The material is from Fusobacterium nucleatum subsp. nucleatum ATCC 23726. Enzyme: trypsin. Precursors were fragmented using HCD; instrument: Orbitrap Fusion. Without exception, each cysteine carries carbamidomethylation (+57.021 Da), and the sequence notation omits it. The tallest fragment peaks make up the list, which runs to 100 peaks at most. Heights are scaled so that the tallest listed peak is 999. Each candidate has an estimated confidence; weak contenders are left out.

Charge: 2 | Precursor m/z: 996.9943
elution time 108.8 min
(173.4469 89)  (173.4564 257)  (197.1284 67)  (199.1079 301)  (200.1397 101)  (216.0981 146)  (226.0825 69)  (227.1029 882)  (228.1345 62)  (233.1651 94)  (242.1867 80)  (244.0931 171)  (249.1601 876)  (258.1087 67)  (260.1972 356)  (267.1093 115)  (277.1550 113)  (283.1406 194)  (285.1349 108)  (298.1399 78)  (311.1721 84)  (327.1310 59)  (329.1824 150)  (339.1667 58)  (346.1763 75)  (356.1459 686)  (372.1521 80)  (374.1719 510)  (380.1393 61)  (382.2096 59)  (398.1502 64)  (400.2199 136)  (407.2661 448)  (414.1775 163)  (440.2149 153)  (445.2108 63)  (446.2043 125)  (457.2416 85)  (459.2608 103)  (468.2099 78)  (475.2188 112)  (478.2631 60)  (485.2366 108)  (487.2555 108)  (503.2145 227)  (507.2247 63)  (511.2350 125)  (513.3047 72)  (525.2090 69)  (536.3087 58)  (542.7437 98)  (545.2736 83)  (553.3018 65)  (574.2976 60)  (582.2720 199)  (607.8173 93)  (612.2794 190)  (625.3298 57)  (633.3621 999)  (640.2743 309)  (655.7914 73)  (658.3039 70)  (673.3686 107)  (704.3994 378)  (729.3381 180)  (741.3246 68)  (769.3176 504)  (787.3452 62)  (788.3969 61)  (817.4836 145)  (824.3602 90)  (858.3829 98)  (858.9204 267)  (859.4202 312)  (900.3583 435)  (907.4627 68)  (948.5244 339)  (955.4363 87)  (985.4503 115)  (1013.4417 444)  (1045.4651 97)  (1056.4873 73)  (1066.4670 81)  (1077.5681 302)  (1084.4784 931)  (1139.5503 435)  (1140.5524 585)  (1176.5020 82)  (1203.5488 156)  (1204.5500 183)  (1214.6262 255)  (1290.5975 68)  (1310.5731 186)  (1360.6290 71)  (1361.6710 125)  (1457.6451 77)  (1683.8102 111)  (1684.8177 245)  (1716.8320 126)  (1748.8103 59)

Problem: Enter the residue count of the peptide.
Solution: A total of 16 residues.

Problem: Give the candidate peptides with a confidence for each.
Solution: YIPEEFHEMLAPEFLK
Match probability: 99%
Other contenders: none

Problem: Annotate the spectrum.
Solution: 633.3621 is y_5 | 249.1601 is a_2 | 356.1459 is internal PEE | 374.1719 is internal PEF | 769.3176 is internal PEEFHE | 407.2661 is y_3 | 704.3994 is y_6 | 260.1972 is y_2 | 948.5244 is y_8 | 859.4202 is y_14 2+ M+1 | 640.2743 is internal PEEFH | 1077.5681 is y_9 | 858.9204 is y_14 2+ | 1214.6262 is y_10 | 503.2145 is internal PEEF | 729.3381 is b_12 2+ | 414.1775 is internal EFH | 817.4836 is y_7 | 1716.8320 is y_14 | 511.2350 is internal HEML | 277.1550 is b_2 | 485.2366 is b_4-H2O | 487.2555 is internal PEFL | 1045.4651 is b_8 | 607.8173 is y_10 2+ | 1176.5020 is b_9 | 242.1867 is y_2-H2O | 298.1399 is internal APE | 1360.6290 is b_11 | 398.1502 is internal HEM | 445.2108 is internal EMLA | 380.1393 is internal HEM-H2O | 536.3087 is y_4
Probable second peptide in the scan: GAENILSQIAIKPGQYVPGNM[Oxidation]YFTTTR (3+, m/z 995.84): 258.1087 is b_3 | 372.1521 is b_4 | 478.2631 is y_4 | 625.3298 is y_5 | 788.3969 is y_6 | 1203.5488 is y_10